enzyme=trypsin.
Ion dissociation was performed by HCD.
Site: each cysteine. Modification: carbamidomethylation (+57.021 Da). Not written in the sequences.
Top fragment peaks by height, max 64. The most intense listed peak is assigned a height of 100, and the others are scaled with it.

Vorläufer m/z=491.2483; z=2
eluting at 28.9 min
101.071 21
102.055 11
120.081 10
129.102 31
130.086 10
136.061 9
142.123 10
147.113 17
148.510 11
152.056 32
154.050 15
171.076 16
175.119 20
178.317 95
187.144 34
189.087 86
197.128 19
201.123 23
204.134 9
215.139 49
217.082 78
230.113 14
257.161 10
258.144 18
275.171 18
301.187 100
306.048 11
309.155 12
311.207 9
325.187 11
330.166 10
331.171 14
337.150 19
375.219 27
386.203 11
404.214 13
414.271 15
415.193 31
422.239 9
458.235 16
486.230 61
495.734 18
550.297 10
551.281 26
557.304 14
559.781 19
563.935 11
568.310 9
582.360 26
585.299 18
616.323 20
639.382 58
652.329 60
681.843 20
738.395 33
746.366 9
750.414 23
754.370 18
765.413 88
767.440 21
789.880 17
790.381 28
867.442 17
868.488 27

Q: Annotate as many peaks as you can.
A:
mz,ion
101.071,Q immonium
102.055,E immonium
120.081,F immonium
129.102,y1-H2O
130.086,y1-NH3
147.113,y1
189.087,a2
217.082,b2
257.161,y2-H2O
258.144,y2-NH3
275.171,y2
330.166,b3
386.203,y3-H2O
404.214,y3
551.281,y4
652.329,y5
765.413,y6

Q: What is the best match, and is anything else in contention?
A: SELTFEQK
Confidence: near certain
Apparently also in the isolation window: ITQGPALPGK, charge 2, m/z 491.29; its peaks: y2 204.134, b2 215.139, y3 301.187, y4 414.271, b6 568.310, y6 582.360, y7 639.382, y8 767.440, y9 868.488